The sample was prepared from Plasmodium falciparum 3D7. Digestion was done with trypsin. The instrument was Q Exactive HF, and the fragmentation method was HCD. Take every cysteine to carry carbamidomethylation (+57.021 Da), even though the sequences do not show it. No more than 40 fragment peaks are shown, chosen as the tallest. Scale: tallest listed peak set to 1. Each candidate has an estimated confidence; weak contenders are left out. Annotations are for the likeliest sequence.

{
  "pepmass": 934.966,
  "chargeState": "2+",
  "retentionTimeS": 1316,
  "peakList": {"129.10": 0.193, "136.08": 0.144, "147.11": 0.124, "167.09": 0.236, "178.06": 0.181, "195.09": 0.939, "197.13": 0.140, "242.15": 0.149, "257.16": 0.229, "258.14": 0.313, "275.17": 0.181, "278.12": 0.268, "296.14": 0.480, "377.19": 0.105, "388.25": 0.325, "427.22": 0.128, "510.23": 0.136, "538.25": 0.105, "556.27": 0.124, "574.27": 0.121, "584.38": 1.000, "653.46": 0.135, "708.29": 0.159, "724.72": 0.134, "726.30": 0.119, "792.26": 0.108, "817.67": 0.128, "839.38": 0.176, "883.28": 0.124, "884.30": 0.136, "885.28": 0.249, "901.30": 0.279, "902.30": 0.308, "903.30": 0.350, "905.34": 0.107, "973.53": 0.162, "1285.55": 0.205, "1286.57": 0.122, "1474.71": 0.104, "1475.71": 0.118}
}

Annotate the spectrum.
{"y1 +K": 147.11, "y2 +Q": 275.17, "y3 +I": 388.25, "y5 +PV": 584.38, "y13": 1474.71, "b2 +GH": 195.09, "b3 +T": 296.14, "b5 +VD": 510.23, "b7 +SE": 726.30, "b8 +L": 839.38, "b12": 1285.55, "y1-H2O": 129.10, "y2-H2O": 257.16, "y2-NH3": 258.14, "b3-H2O": 278.12, "b4-H2O": 377.19, "b7-H2O": 708.29, "a2": 167.09, "PV internal": 197.13, "IQ internal": 242.15, "y13 M+1": 1475.71}

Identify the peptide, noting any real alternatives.
1. GHTVDSELTTEDPVIQK	0.99

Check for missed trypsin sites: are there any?
No.

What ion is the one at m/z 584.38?
The signal at m/z 584.38 corresponds to y5, namely the last 5 residues (PVIQK), charge 1+.

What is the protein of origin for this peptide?
Uncharacterized protein (PF3D7_0108300, Q8I259), residues 1212 to 1228.